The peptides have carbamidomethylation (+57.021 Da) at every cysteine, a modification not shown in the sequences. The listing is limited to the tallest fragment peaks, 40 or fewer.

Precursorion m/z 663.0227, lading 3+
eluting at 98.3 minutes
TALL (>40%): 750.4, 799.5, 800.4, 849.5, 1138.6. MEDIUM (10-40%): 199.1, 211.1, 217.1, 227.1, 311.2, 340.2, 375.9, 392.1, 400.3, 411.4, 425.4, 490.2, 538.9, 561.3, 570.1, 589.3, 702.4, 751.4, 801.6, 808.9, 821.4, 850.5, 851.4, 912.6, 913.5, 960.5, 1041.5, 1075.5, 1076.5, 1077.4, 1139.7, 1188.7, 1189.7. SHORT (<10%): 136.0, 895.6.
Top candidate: (fo)-GHRIEEVPELPLVVEDK
Confidence: possible
Lower-ranked matches: none
Precursor neutral mass: 1986.046 Da
Explained peaks:
y7	799.5
b7	849.5
b6	750.4
y7 M+1	800.4
y10	1138.6
b7 M+1	850.5
y8	912.6
b9	1075.5
y7²⁺	400.3
y10 M+1	1139.7
b6 M+1	751.4
b10	1188.7
y10²⁺	570.1
b6²⁺	375.9
b7²⁺	425.4
y5	589.3
a7	821.4
y6	702.4
b10 M+1	1189.7
y4	490.2
b5²⁺	311.2
y9	1041.5

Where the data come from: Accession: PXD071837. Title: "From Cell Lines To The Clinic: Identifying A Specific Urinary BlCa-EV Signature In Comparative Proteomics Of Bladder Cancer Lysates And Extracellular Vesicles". The sample material stems from Homo sapiens. Digested with trypsin. How were the spectra acquired? On Orbitrap Eclipse, using HCD. MS2 resolution: low (0.5 m/z tolerance).